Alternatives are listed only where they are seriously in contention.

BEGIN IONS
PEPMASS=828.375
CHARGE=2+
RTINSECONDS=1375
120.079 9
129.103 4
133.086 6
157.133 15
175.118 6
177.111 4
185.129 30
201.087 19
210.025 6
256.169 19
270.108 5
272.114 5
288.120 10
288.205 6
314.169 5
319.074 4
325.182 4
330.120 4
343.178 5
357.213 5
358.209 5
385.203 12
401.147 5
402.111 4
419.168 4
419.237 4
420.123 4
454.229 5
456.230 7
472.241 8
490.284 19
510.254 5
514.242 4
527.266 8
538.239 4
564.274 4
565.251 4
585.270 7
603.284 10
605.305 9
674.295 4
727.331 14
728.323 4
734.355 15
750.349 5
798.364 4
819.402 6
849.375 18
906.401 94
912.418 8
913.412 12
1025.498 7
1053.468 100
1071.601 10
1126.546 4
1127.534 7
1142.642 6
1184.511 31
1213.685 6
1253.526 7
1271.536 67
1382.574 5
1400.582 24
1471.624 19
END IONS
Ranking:
1. ALAESMFGDEDAMIR (99%)
Modifications: none | Formula: C69H110N18O25S2 | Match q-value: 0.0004 | Neutral mass: 1654.735 Da | Stretches of unproven order: A1-L2
What each peak is:
immonium F: 120.079
a2: 157.133
y1: 175.118
b2: 185.129
AE internal: 201.087
b3: 256.169
AES-18 internal: 270.108
AES internal: 288.120
y2: 288.205
LAE internal: 314.169
a4: 357.213
b4: 385.203
y3: 419.237
b5-18: 454.229
b5: 472.241
y4: 490.284
b6-18: 585.270
b6: 603.284
y5: 605.305
y6: 734.355
b7: 750.349
y7: 849.375
y8: 906.401
y9: 1053.468
y10: 1184.511
y11-18: 1253.526
y11: 1271.536
y12-18: 1382.574
y12: 1400.582
y13: 1471.624

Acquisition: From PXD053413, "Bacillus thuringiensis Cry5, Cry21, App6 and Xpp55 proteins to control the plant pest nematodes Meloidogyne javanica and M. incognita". Species of origin: Bacillus thuringiensis. The study tested the toxicity of Bacillus thuringiensis crystal proteins (Cry5, Cry21, App6, Xpp55) against the root-knot nematodes Meloidogyne javanica and M. incognita, in vitro and in planta with wild Bt strains. A single proteomic run was acquired, probably to identify the crystal proteins of a Bt strain. Enzymatic digestion was performed using trypsin. Tandem mass spectra were obtained on TripleTOF 6600.